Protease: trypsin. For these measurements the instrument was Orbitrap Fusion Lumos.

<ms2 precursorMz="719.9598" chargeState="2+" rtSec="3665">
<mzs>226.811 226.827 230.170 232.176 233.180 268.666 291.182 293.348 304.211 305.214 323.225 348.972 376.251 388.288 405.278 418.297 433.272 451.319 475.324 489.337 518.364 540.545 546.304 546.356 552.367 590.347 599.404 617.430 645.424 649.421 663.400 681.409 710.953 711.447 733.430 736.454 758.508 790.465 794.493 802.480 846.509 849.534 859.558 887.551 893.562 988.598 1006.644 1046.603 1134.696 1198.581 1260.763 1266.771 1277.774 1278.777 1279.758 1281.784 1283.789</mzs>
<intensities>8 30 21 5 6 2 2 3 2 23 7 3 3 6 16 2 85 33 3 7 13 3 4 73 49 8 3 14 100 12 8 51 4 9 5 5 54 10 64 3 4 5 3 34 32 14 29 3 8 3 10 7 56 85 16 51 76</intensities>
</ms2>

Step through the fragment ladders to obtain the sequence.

The neutral mass is 1437.905 Da for the 2+ precursor at m/z 719.9598.

Take water plus a proton (19.018) as the start and read the y series from the C-terminus:
y1 451.319: +432.301 = K(+304.21)
y2 552.367: +101.048 = T
y3 681.409: +129.042 = E
y4 794.493: +113.084 = L/I
y5 893.562: +99.069 = V
y6 1006.644: +113.082 = L/I
From the final y ion to the full peptide (MH+): 432.27 = Q with the terminal +304.21

From the N-terminus, the b series, with one proton (1.007) as its origin:
b1 433.272: +432.265 = Q with the terminal +304.21
b2 546.356: +113.084 = L/I
b3 645.424: +99.068 = V
b4 758.508: +113.084 = L/I
b5 887.551: +129.043 = E
b6 988.598: +101.047 = T
How far from the last b ion to MH+ minus water? 432.30 = K(+304.21)

Matched to (+304.21)-QLVIETK(+304.21), 1437.905 Da calc. The masses do not tell L from I, so that choice is not read from the ladders.

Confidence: 0.99
Matched peaks: 451.32 y1; 552.37 y2; 681.41 y3; 794.49 y4; 893.56 y5; 1006.64 y6; 433.27 b1; 546.36 b2; 645.42 b3; 758.51 b4; 887.55 b5; 988.60 b6; 663.40 y3-H2O; 405.28 a1; 518.36 a2; 617.43 a3; 859.56 a5; 710.95 prec-H2O 2+; 711.45 prec-NH3 2+; 305.21 tag ion
Probably co-isolated: (+304.21)-GLDLSPTK(+304.21), 2+, precursor 719.94. Ions: 590.35 b3; 649.42 y3; 736.45 y4; 790.47 b5; 849.53 y5